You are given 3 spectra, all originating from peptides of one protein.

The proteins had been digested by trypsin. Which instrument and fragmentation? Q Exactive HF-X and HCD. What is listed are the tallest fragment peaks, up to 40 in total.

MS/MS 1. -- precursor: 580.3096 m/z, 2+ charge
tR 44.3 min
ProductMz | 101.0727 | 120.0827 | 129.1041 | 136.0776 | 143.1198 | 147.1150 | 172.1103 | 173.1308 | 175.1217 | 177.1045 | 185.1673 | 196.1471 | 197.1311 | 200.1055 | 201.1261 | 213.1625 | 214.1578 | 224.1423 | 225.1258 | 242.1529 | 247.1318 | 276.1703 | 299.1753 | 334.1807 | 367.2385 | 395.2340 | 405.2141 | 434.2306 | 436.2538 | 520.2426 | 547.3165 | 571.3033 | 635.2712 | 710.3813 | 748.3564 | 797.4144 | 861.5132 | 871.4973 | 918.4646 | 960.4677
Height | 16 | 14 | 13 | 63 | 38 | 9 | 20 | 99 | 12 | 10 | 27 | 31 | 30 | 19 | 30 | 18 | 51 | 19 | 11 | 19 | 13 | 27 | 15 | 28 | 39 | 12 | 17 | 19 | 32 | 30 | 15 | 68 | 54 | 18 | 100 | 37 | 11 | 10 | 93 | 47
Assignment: QLGILDDETR
Probability correct: 0.99
Peak annotations: 175.1217: y1, 276.1703: y2, 405.2141: y3, 520.2426: y4, 635.2712: y5, 748.3564: y6, 918.4646: y8, 242.1529: b2, 299.1753: b3, 224.1423: b2-H2O, 225.1258: b2-NH3, 395.2340: b4-NH3, 101.0727: a1, 214.1578: a2, 571.3033: p-H2O^2+
Likely co-fragmented peptide: SLYSYIGTEK/2 at m/z 580.80, with 147.1150: y1, 201.1261: b2, 434.2306: y4, 547.3165: y5, 710.3813: y6, 797.4144: y7

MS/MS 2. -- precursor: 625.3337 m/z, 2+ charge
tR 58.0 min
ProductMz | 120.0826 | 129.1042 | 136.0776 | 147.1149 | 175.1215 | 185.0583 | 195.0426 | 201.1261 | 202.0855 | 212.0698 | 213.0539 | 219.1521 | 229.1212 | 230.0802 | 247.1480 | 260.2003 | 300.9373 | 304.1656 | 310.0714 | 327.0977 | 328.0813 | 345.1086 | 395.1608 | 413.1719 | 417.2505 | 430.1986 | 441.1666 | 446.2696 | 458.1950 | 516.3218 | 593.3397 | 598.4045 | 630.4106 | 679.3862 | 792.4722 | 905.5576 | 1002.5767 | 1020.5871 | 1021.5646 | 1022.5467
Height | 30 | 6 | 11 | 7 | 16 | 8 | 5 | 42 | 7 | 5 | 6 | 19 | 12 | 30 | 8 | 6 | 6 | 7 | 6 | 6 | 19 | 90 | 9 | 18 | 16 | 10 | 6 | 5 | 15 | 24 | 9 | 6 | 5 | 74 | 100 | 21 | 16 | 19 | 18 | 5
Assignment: DNDILYVLER
Probability correct: 0.99
Peak annotations: 175.1215: y1, 304.1656: y2, 417.2505: y3, 516.3218: y4, 679.3862: y5, 792.4722: y6, 905.5576: y7, 1020.5871: y8, 230.0802: b2, 345.1086: b3, 458.1950: b4, 1002.5767: y8-H2O, 212.0698: b2-H2O, 213.0539: b2-NH3, 327.0977: b3-H2O, 328.0813: b3-NH3, 441.1666: b4-NH3, 202.0855: a2, 430.1986: a4, 201.1261: internal DI-CO, 229.1212: internal DI, 136.0776: immonium Y

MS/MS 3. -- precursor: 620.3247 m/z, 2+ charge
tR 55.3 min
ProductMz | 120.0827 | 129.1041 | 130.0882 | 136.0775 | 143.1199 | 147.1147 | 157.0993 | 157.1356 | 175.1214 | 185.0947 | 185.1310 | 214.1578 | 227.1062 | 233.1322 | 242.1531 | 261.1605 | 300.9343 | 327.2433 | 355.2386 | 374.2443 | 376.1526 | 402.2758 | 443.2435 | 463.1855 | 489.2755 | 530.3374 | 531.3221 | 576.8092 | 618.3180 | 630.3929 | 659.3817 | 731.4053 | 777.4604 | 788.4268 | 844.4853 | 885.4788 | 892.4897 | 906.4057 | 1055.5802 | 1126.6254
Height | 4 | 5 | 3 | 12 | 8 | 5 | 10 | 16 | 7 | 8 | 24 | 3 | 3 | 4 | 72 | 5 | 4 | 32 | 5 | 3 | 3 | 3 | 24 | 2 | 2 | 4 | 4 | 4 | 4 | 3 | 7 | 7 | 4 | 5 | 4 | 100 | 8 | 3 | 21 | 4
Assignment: SPYDFVEAAIK
Probability correct: 0.99
Peak annotations: 147.1147: y1, 402.2758: y4, 531.3221: y5, 630.3929: y6, 777.4604: y7, 892.4897: y8, 576.8092: y10^2+, 185.0947: b2, 463.1855: b4, 129.1041: y1-H2O, 130.0882: y1-NH3, 157.0993: a2, 120.0827: immonium F, 136.0775: immonium Y

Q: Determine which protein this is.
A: Diguanylate cyclase (RAK27_11110, A0AAW9K4U4, Carnobacterium maltaromaticum).

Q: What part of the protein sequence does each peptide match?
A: QLGILDDETR (125-134), DNDILYVLER (198-207), SPYDFVEAAIK (265-275).

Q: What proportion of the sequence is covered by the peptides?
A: 31 of 281 residues covered (11%).